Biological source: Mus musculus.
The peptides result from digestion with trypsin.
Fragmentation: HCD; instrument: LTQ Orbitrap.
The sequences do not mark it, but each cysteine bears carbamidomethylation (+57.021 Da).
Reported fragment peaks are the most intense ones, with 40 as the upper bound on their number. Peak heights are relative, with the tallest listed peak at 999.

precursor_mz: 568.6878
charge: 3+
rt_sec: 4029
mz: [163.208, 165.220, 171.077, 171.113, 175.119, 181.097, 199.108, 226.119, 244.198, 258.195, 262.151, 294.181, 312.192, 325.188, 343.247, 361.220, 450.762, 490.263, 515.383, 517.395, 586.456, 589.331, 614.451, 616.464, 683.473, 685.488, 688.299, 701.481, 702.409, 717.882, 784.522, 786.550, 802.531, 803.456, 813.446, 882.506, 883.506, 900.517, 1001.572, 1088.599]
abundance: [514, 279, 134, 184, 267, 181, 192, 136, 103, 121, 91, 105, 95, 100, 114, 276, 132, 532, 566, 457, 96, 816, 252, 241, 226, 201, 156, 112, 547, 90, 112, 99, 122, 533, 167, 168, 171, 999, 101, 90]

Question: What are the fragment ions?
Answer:
y1: 175.119
y2: 262.151
y3: 361.220
y4: 490.263
y5: 589.331
y6: 702.409
y7: 803.456
y8: 900.517
y8²⁺: 450.762
y9: 1001.572
y10: 1088.599
b4: 517.395
b5: 616.464
y8-H2O: 882.506
b6-H2O: 685.488
b6-H2O²⁺: 343.247
a1: 165.220
int TP-CO: 171.113
int TP-H2O: 181.097
int TP: 199.108
int PQ: 226.119
int PTL-H2O: 294.181
int PTL: 312.192
int VPQ: 325.188
y8-H2O iso1: 883.506

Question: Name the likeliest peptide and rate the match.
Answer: [Dimethyl:2H(4)]-K[Dimethyl:2H(4)]VPQVSTPTLVEVSR (very likely)